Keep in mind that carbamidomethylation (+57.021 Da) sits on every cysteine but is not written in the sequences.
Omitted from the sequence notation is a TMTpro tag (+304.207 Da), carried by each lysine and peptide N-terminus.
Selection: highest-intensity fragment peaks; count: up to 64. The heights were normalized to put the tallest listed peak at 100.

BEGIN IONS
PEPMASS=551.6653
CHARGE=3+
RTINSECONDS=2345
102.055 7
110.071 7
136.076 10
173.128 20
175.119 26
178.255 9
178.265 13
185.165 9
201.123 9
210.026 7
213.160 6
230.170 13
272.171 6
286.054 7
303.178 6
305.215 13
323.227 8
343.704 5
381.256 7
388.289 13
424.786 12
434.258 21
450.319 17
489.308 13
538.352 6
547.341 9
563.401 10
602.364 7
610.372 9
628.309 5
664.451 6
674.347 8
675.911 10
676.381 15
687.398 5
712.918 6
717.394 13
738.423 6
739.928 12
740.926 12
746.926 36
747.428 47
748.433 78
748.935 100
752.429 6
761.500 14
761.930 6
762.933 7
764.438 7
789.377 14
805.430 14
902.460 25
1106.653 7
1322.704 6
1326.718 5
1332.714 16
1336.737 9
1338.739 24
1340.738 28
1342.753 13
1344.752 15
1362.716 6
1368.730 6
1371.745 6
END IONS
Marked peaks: {"175.119": "y1", "303.178": "y2", "424.786": "y4 2+", "489.308": "y5 2+", "1106.653": "y6", "610.372": "y7 2+", "434.258": "b1", "547.341": "b2", "676.381": "b3", "805.430": "b4", "675.911": "b6 2+", "102.055": "imm(E)", "305.215": "intact tag"}
Putative IDs:
1. EIEELKQR, 99%
Modified residues: only the fixed ones; Elemental formula: C60[13C]14H127N15[15N]4O22; Calculated mass: 1651.9754 Da; Intensity explained: 18%; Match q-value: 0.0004; Protein: Nucleoprotein TPR (Tpr, F6ZDS4); Position in protein: 1647-1654; Stretches of unproven order: L5-K6

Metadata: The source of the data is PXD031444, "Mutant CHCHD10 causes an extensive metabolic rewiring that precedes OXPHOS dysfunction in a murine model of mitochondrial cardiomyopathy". Species of origin: Mus musculus. Sample details: material: heart. Peptides were produced with trypsin as the protease. Peptides were fragmented with HCD and the spectra were recorded on Orbitrap Fusion Lumos.